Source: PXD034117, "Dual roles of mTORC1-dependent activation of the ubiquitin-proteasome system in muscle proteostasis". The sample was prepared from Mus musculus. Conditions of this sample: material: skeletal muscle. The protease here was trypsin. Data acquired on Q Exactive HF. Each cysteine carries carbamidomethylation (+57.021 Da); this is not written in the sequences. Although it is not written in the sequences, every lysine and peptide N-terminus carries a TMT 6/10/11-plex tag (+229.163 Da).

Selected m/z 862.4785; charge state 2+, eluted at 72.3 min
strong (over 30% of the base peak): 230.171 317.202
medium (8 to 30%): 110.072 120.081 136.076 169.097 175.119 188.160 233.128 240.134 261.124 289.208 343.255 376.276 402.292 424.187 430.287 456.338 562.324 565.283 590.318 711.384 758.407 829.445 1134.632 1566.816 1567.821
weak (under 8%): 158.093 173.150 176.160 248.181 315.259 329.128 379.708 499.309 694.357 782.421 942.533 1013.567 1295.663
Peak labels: y1 +R at 175.119; y5 at 711.384; y6 +A at 782.421; y10 at 1134.632; b1 +S at 317.202; b2 +L at 430.287; b3 +C at 590.318; b5 +PA at 758.407; b6 +A at 829.445; b7 +I at 942.533; b8 +A at 1013.567; y1-NH3 at 158.093; y5-NH3 at 694.357; a1 at 289.208; a2 at 402.292; a3 at 562.324; int(PA) at 169.097; int(PY-CO) at 233.128; int(PAA) at 240.134; int(PY) at 261.124; int(CPA) at 329.128; int(PYY) at 424.187; Y immonium at 136.076; whole tag at 230.171
Rank 1: SLCPAAIAPYYLR
Conf.: firm, 99%
Modifications: only the fixed ones
Molecular formula: C77[13C]4H127N18[15N]O20S
Calculated monoisotopic mass: 1722.9330 Da
Error: +5.5 ppm
Explained intensity: 73%
Source protein: Heat shock protein beta-6 (Hspb6, Q5EBG6)
Protein's organism: Mus musculus
Specificity: one end was not made by the enzyme
Residues the ladder does not order: P4-A5, P9-L12